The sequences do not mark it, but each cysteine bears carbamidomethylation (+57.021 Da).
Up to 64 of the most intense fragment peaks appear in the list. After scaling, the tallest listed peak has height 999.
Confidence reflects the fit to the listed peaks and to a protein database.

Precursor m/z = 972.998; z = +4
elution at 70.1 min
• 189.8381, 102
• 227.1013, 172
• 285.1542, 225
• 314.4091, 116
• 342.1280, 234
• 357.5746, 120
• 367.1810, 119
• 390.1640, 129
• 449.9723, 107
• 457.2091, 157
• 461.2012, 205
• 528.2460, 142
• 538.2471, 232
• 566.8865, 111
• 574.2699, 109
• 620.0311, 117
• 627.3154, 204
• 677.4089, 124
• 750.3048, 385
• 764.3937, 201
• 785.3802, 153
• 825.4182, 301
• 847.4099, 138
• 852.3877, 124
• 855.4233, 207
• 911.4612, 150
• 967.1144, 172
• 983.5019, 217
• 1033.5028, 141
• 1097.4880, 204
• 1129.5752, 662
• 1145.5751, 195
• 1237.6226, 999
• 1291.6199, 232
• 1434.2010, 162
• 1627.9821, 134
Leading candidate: GVQPMLDAVIDYLPSPLDVESVQGHVPGKEDEVISR
P(correct): 0.60
Also possible: none of these (0.40)
Precursor neutral mass: 3887.963 Da
Annotation:
• 189.8381, 102 <?>
• 227.1013, 172 <?>
• 285.1542, 225 <b3>
• 314.4091, 116 <?>
• 342.1280, 234 <?>
• 357.5746, 120 <?>
• 367.1810, 119 <?>
• 390.1640, 129 <?>
• 449.9723, 107 <?>
• 457.2091, 157 <internal PMLD>
• 461.2012, 205 <?>
• 528.2460, 142 <internal PMLDA>
• 538.2471, 232 <?>
• 566.8865, 111 <?>
• 574.2699, 109 <?>
• 620.0311, 117 <?>
• 627.3154, 204 <internal PMLDAV>
• 677.4089, 124 <?>
• 750.3048, 385 <?>
• 764.3937, 201 <?>
• 785.3802, 153 <?>
• 825.4182, 301 <y15^2>
• 847.4099, 138 <y7>
• 852.3877, 124 <?>
• 855.4233, 207 <?>
• 911.4612, 150 <b9>
• 967.1144, 172 <?>
• 983.5019, 217 <?>
• 1033.5028, 141 <?>
• 1097.4880, 204 <?>
• 1129.5752, 662 <y10>
• 1145.5751, 195 <y21^2>
• 1237.6226, 999 <y23^2>
• 1291.6199, 232 <?>
• 1434.2010, 162 <?>
• 1627.9821, 134 <?>

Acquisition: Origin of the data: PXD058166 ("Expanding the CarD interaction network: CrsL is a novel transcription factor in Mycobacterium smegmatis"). Taxonomy: Mycolicibacterium smegmatis. The sample was digested using trypsin. Peptides were fragmented with HCD and the spectra were recorded on Orbitrap Fusion Lumos.